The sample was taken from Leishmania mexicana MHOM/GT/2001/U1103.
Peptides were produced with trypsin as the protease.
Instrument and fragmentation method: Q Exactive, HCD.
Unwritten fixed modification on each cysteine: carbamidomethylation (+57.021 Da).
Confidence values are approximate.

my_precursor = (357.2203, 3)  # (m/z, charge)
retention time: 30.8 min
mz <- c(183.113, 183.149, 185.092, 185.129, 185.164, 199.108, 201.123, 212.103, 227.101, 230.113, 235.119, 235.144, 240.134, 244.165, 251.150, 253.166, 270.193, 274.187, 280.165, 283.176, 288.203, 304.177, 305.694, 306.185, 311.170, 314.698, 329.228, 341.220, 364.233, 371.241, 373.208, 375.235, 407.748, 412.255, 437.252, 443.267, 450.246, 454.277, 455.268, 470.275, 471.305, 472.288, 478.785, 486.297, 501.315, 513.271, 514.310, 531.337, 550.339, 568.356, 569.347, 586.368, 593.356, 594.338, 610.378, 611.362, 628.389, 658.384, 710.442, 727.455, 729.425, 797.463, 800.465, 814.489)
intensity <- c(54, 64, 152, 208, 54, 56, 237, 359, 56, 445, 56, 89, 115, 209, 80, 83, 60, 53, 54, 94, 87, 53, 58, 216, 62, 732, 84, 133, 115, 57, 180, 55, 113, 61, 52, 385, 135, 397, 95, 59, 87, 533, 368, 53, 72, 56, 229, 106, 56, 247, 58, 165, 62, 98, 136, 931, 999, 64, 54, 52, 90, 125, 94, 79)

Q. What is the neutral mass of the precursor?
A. In daltons, 1068.639, from (m/z − 1.00728) × 3.

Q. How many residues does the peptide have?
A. Residues: 10.

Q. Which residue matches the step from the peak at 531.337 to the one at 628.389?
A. It works out to 97.052, which fits proline (P) (residue mass 97.053).

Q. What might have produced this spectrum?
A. IAASVPSLRR (0.99)

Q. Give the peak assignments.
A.
- 531.34: y4
- 628.39: y5
- 314.70: y5^2
- 727.46: y6
- 364.23: y6^2
- 814.49: y7
- 407.75: y7^2
- 443.27: y8^2
- 478.79: y9^2
- 185.13: b2
- 514.31: y4-17
- 610.38: y5-18
- 611.36: y5-17
- 305.69: y5-18^2
- 306.19: y5-17^2
- 797.46: y7-17
- 470.28: y9-17^2
- 183.11: int. SL-18
- 185.09: int. PS
- 201.12: int. SL
- 212.10: int. AAS-18
- 230.11: int. AAS
- 270.19: int. LR
- 454.28: int. PSLR